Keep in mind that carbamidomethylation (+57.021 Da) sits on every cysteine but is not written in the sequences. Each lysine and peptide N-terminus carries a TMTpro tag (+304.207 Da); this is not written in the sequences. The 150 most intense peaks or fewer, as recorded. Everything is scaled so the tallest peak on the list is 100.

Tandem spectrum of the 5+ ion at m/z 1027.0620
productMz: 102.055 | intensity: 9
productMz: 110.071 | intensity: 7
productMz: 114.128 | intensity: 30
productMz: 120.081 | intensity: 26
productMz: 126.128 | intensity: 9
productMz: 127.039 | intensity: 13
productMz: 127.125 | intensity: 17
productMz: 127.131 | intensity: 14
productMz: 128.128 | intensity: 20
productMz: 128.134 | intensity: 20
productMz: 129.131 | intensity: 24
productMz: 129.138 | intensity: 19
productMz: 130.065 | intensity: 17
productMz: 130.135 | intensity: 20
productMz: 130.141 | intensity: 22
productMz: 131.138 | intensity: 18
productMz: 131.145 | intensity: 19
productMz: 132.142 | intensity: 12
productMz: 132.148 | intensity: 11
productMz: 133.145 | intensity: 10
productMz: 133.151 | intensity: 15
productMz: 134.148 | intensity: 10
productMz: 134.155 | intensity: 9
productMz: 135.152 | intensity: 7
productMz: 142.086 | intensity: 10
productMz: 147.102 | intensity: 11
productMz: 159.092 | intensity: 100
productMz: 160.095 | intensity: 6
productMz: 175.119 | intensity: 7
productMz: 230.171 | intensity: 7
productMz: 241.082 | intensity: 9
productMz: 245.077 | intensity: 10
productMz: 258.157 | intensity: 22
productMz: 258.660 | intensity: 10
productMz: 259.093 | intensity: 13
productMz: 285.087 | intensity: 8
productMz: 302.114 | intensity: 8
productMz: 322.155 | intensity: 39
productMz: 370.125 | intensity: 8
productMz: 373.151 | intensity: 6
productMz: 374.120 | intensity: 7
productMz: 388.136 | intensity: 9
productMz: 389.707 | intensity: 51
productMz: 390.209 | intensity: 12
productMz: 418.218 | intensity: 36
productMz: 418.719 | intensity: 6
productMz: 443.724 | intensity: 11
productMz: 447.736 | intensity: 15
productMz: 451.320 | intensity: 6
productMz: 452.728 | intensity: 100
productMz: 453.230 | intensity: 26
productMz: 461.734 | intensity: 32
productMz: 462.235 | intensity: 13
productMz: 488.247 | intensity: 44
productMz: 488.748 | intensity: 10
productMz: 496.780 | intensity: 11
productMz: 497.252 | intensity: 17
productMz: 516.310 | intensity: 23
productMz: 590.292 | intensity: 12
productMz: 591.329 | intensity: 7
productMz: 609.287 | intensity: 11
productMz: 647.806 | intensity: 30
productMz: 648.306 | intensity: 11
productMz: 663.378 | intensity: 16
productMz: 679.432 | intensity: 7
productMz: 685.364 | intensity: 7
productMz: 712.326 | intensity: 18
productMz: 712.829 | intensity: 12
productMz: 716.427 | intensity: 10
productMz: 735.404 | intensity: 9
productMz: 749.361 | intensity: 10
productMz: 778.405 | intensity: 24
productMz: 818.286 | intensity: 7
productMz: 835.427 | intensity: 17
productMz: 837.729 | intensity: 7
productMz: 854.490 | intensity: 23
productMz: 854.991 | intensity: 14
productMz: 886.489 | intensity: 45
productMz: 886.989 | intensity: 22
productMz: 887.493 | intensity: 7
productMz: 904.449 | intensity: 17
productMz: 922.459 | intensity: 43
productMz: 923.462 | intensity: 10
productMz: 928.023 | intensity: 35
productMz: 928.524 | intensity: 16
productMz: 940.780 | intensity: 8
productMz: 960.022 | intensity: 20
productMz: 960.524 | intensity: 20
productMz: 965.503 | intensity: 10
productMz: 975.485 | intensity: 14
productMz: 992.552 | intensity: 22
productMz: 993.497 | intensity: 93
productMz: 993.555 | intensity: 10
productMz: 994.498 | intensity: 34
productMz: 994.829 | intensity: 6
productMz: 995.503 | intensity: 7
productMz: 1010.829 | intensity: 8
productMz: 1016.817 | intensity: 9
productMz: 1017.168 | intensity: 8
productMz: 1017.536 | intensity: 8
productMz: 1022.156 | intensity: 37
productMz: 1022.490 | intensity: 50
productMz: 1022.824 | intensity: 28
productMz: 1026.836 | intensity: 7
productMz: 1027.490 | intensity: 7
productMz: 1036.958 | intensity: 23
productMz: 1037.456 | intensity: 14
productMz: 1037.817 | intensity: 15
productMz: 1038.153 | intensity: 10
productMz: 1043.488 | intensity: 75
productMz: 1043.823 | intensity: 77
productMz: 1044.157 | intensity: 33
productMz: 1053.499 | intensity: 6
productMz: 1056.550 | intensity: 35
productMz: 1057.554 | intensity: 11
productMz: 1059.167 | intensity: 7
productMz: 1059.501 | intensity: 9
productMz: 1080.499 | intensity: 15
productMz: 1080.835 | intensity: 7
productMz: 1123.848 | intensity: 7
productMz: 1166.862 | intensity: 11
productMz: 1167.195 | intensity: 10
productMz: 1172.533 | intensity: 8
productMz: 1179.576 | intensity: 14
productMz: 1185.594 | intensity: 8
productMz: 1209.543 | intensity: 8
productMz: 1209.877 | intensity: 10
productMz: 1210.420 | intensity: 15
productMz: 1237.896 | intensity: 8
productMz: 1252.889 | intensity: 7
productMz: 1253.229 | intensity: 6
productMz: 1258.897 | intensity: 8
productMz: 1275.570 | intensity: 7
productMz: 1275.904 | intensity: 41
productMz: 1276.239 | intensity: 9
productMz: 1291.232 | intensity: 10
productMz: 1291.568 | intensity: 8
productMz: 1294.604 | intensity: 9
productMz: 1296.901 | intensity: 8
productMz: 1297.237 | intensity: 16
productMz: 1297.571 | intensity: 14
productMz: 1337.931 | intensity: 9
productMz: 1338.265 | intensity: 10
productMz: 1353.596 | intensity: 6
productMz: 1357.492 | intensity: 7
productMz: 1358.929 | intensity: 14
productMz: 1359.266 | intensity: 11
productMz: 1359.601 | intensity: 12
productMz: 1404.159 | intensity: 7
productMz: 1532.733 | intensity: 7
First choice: M[Oxidation]AGFDGSAWDEEEEEPPDHQY[Phospho]YNDFPGKEPPLGGVVDM[Oxidation]R (confidence 0.50); or M[Oxidation]AGFDGSAWDEEEEEPPDHQYY[Phospho]NDFPGKEPPLGGVVDM[Oxidation]R (confidence 0.35)
Positional isomers that this scan does not fully resolve.
Source protein: SHC-transforming protein 1 (SHC1, P29353)
Marked peaks for the first candidate: 175.119 = y1, 322.155 = y2, 749.361 = y7, 1056.550 = y10, 1185.594 = y11, 886.489 = y14++, 591.329 = y14+++, 960.022 = y15++, 1017.536 = y16++, 1043.488 = y24+++, 1172.533 = y27+++, 1296.901 = y30+++, 1358.929 = y31+++, 258.157 = y2-CH4SO, 685.364 = y7-CH4SO, 992.552 = y10-CH4SO, 854.490 = y14-CH4SO++, 928.023 = y15-CH4SO++, 516.310 = b3-CH4SO, 663.378 = b4-CH4SO, 778.405 = b5-CH4SO, 835.427 = b6-CH4SO, 922.459 = b7-CH4SO, 993.497 = b8-CH4SO, 1179.576 = b9-CH4SO, 1294.604 = b10-CH4SO, 370.125 = internal EEE-H2O, 373.151 = internal AWD, 374.120 = internal DEE, 388.136 = internal EEE, 716.427 = internal PGKE, 818.286 = internal PPDHQY[Phospho], 102.055 = immonium E, 110.071 = immonium H, 120.081 = immonium F, 159.092 = immonium W, 126.128 = tag reporter, 127.125 = tag reporter, 127.131 = tag reporter, 128.128 = tag reporter, 128.134 = tag reporter, 129.131 = tag reporter, 129.138 = tag reporter, 130.135 = tag reporter, 130.141 = tag reporter, 131.138 = tag reporter, 131.145 = tag reporter, 132.142 = tag reporter, 132.148 = tag reporter, 133.145 = tag reporter, 133.151 = tag reporter, 134.148 = tag reporter, 134.155 = tag reporter, 135.152 = tag reporter, 160.095 = immonium W 13C, 854.991 = y14-CH4SO++ 13C, 886.989 = y14++ 13C, 887.493 = y14++ 13C2, 923.462 = b7-CH4SO 13C, 928.524 = y15-CH4SO++ 13C, 960.524 = y15++ 13C, 993.555 = y10-CH4SO 13C, 994.498 = b8-CH4SO 13C, 995.503 = b8-CH4SO 13C2, 1043.823 = y24+++ 13C, 1044.157 = y24+++ 13C2, 1057.554 = y10 13C, 1297.237 = y30+++ 13C, 1297.571 = y30+++ 13C2, 1359.266 = y31+++ 13C, 1359.601 = y31+++ 13C2

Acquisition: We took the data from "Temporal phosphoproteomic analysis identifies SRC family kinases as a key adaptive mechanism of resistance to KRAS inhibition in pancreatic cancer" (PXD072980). Derived from Homo sapiens. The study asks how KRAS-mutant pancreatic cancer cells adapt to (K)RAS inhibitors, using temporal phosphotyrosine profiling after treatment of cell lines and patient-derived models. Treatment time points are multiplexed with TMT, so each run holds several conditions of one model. Conditions of this sample: strain: Panc 04.03; material: pancreatic cancer cells. The peptides result from digestion with trypsin. Note that the data were acquired on Orbitrap Exploris 480 with HCD fragmentation.